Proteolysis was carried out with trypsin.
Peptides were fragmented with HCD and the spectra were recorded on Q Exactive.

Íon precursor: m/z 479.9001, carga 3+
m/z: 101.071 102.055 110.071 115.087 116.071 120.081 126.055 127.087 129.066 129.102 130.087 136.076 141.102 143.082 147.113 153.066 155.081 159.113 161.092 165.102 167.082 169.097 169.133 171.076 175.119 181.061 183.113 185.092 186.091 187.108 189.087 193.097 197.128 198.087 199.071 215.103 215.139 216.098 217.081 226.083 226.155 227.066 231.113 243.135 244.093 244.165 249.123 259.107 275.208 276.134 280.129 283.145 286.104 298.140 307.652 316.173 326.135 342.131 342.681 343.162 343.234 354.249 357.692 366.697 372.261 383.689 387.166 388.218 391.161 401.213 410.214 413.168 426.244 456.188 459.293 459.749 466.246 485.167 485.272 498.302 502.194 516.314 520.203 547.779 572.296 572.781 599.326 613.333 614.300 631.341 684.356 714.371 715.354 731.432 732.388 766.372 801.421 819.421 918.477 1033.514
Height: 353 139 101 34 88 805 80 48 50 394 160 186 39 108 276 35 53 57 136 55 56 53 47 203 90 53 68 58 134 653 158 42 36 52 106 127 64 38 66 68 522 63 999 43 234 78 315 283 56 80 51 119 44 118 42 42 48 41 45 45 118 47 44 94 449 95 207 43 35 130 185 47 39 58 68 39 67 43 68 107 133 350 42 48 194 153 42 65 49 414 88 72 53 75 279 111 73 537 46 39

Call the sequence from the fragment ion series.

A neutral mass of 1436.678 Da follows from the precursor at m/z 479.9001 with charge 3+.

Beginning at water plus a proton (19.018), read the y ions from the C-terminus:
y1 147.113: +128.095 = K
y2 275.208: +128.095 = K
y3 372.261: +97.053 = P
y4 459.293: +87.032 = S
y5 516.314: +57.021 = G
y6 631.341: +115.027 = D
y7 732.388: +101.047 = T
y8 819.421: +87.033 = S
y10 1033.514: +214.093 = possibly D + V (order not shown)
Mass difference, last y ion to MH+: 404.17 = a gap (residues unknown)

From these steps alone: [404.17 Da][214.093 Da]STDGSPKK.

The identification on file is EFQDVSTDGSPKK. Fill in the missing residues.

EFQ accounts for the 404.17 gap (calc. 404.170).
DV accounts for the 214.093 gap (calc. 214.095).
Peptide mass: 1436.678 Da (calculated).

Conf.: 99%
Explained peaks: imm(Q) at 101.07; a1 at 102.06; imm(F) at 120.08; y1-H2O at 129.10; y1-NH3 at 130.09; y1 at 147.11; VS-CO internal at 159.11; ST-CO internal at 161.09; SP-H2O internal at 167.08; VS-H2O internal at 169.10; ST-H2O internal at 171.08; SP internal at 185.09; VS internal at 187.11; ST internal at 189.09; TD-H2O internal at 199.07; DV internal at 215.10; QD-CO internal at 216.10; TD internal at 217.08; PK internal at 226.16; QD internal at 244.09; a2 at 249.12; b2-H2O at 259.11; y2 at 275.21; FQ internal at 276.13; y6++ at 316.17; QDV internal at 343.16; y3-H2O at 354.25; y7-H2O++ at 357.69; y7++ at 366.70; y3 at 372.26; b3-H2O at 387.17; FQD internal at 391.16; y8-H2O++ at 401.21; y8++ at 410.21; y4 at 459.29; y9++ at 459.75; y5-H2O at 498.30; b4-H2O at 502.19; y5 at 516.31; b4 at 520.20; y11-NH3++ at 572.78; y6-H2O at 613.33; y6 at 631.34; y7-H2O at 714.37; y7 at 732.39; y8 at 819.42; y10 at 1033.51